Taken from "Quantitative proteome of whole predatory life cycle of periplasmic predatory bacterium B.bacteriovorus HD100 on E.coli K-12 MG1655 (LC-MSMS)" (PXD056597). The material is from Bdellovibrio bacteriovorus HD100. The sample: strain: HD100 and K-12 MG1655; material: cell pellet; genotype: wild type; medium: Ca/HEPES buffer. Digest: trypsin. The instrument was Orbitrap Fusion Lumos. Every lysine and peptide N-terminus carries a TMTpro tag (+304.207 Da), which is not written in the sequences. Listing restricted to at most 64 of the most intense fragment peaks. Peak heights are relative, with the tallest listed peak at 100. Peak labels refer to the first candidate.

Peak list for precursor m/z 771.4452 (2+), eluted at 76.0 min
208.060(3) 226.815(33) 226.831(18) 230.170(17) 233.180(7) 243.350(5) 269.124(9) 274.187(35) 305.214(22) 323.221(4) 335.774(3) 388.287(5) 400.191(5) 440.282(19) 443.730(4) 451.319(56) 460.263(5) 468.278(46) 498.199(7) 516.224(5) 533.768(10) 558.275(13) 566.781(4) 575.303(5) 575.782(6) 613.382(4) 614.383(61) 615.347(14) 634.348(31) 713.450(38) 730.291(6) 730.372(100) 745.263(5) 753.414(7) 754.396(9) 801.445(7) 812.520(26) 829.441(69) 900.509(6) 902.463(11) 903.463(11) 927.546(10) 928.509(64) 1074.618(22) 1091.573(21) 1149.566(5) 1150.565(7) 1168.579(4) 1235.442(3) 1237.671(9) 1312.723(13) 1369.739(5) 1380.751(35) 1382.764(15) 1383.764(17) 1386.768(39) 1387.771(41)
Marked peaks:
- y1 +K, 451.319
- y2 +Y, 614.383
- y3 +V, 713.450
- y4 +V, 812.520
- y5 +D, 927.546
- y6 +F, 1074.618
- b1 +Y, 468.278
- b2 +F, 615.347
- b3 +D, 730.372
- b4 +V, 829.441
- b5 +V, 928.509
- b6 +Y, 1091.573
- a1, 440.282
- a4, 801.445
- a5, 900.509
- tag ion, 305.214
Interpretation: YFDVVYK
Reliability: 0.99
PTMs: only the fixed ones
Chemical formula: C63[13C]14H114N10[15N]4O18
Theoretical neutral mass: 1540.8787 Da
Bond coverage: 6 of 6
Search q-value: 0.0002
From protein: Uncharacterized protein (Bd1584, Q6MMP2)
Observed mass: 1540.876 Da
Residues whose order the peaks leave open: none